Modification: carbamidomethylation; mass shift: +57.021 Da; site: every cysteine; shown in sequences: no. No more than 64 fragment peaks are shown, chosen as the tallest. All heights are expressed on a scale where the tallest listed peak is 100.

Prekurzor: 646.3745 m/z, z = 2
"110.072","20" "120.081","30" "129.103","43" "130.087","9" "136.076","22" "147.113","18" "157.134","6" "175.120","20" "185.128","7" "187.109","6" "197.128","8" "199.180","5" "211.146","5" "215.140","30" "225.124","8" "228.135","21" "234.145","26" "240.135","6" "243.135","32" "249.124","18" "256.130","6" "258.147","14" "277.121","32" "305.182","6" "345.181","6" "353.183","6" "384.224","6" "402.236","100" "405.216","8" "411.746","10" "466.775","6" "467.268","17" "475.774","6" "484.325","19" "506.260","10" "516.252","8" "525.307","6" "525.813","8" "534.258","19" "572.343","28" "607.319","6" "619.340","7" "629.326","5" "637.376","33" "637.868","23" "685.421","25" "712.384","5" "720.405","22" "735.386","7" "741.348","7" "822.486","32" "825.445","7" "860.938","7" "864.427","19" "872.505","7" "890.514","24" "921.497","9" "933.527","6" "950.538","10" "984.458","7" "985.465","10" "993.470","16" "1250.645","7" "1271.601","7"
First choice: ELVQHIGIPASK (99%)
Modifications: none | Theoretical neutral mass: 1290.7296 Da | Share of listed intensity explained: 62% | Source protein: Antizyme inhibitor 2 (AZIN2, Q96A70) | Measured neutral mass: 1290.734 Da | Order not shown by the fragments: E1-L2, G7-I8
Matched peaks:
  110.07 imm. H
  129.10 y1-H2O
  130.09 y1-NH3
  147.11 y1
  211.15 IP internal
  215.14 a2
  225.12 b2-H2O
  228.14 VQ internal
  234.15 y2
  243.14 b2
  256.13 PAS internal
  305.18 y3
  384.22 y4-H2O
  402.24 y4
  411.75 y8 2+
  466.78 y9-H2O 2+
  467.27 y9-NH3 2+
  475.77 y9 2+
  525.31 y10 2+
  525.81 y10 2+ M+1
  572.34 y6
  607.32 b5
  637.38 precursor-H2O 2+
  637.87 precursor-NH3 2+
  685.42 y7
  720.41 b6
  822.49 y8
  872.51 b8-H2O
  890.51 b8
  933.53 y9-NH3
  950.54 y9

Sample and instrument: Sample from Homo sapiens. The spectra were recorded with HCD fragmentation.